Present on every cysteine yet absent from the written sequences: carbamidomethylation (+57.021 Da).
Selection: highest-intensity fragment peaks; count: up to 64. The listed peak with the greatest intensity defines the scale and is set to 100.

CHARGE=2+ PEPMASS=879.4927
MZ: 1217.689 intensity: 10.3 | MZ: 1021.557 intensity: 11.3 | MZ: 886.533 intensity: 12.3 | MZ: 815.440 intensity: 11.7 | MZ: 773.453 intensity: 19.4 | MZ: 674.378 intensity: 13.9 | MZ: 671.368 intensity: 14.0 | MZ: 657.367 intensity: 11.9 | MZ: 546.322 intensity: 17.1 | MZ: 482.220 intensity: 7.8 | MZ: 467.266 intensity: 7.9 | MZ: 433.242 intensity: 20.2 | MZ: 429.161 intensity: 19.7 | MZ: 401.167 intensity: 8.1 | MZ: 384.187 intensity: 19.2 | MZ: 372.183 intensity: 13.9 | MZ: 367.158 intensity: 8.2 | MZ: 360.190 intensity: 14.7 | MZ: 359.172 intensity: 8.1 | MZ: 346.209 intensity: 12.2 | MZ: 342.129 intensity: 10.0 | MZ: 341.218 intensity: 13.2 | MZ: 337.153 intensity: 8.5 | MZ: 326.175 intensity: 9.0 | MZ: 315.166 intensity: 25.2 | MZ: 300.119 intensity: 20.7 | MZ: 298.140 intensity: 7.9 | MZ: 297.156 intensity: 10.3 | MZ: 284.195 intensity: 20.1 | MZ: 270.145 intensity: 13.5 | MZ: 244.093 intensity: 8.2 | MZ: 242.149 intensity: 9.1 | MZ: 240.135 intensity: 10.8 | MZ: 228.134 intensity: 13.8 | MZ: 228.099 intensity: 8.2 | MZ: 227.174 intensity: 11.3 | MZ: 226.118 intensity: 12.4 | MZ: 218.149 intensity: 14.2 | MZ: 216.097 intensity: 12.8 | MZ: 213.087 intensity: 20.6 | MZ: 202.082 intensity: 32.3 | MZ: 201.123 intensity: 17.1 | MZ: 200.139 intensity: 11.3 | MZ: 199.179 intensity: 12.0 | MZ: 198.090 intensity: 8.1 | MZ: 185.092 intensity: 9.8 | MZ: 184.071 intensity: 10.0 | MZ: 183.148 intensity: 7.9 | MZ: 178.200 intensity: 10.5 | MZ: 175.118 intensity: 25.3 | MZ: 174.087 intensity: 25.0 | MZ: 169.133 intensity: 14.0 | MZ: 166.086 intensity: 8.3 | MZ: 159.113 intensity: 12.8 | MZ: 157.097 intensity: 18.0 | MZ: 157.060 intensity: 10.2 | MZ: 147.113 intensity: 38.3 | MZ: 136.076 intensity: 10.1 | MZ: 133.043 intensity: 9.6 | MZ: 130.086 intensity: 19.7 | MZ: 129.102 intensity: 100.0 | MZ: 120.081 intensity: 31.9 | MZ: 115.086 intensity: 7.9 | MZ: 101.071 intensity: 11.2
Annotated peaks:
| m/z | ion |
|---|---|
| 147.113 | y1 |
| 218.149 | y2 |
| 346.209 | y4 |
| 433.242 | y5 |
| 546.322 | y6 |
| 674.378 | y7 |
| 773.453 | y8 |
| 886.533 | y9 |
| 202.082 | b2 |
| 315.166 | b3 |
| 129.102 | y1-H2O |
| 130.086 | y1-NH3 |
| 200.139 | y2-H2O |
| 201.123 | y2-NH3 |
| 184.071 | b2-H2O |
| 297.156 | b3-H2O |
| 298.140 | b3-NH3 |
| 384.187 | b4-H2O |
| 174.087 | a2 |
| 216.097 | SGA internal |
| 341.218 | IVQ internal |
| 101.071 | immonium Q |
Proposed sequence: NSLSVENKIVQLSGAAK
Probability correct: 0.99
Calculated monoisotopic mass: 1756.9683 Da
Precursor error: +1.4 ppm
Intensity explained: 47%
Bonds covered: 10 of 16
Precursor neutral mass: 1756.971 Da
Order taken from the database: N1-S2, S4-K8, G14-A15

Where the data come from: Sample details: run type: standard. Ions fragmented via HCD. The peptides are synthetic standards.